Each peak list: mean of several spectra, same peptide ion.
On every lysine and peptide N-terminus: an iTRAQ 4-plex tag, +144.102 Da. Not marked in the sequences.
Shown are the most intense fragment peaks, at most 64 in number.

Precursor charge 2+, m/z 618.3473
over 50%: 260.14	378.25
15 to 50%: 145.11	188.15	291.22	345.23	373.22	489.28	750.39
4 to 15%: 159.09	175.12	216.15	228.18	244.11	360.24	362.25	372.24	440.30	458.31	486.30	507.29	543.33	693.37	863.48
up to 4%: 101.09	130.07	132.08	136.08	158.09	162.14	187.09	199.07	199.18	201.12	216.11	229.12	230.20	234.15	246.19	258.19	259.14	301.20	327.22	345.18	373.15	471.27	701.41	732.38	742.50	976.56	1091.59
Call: DLLGWESK (0.99)
PTMs: only the fixed ones | Calculated monoisotopic mass: 1234.6801 Da | Matched intensity: 79% | Source protein: Chloroplast stem-loop binding protein of 41 kDa a, chloroplastic (CSP41A, Q9LYA9) | Protein's organism: Arabidopsis thaliana
Marked peaks:
  260.14 b1
  378.25 y2
  373.22 b2
  291.22 y1
  145.11 tag ion
  750.39 y5
  345.23 a2
  489.28 y3-18
  507.29 y3
  458.31 a3
  159.09 imm(W)
  693.37 y4
  543.33 b4
  486.30 b3
  244.11 internal GW
  863.48 y6
  360.24 y2-18
  216.11 internal GW-28
  976.56 y7
  732.38 y5-18
  373.15 internal GWE

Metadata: Organism of origin: Arabidopsis thaliana. Precursors were fragmented using HCD.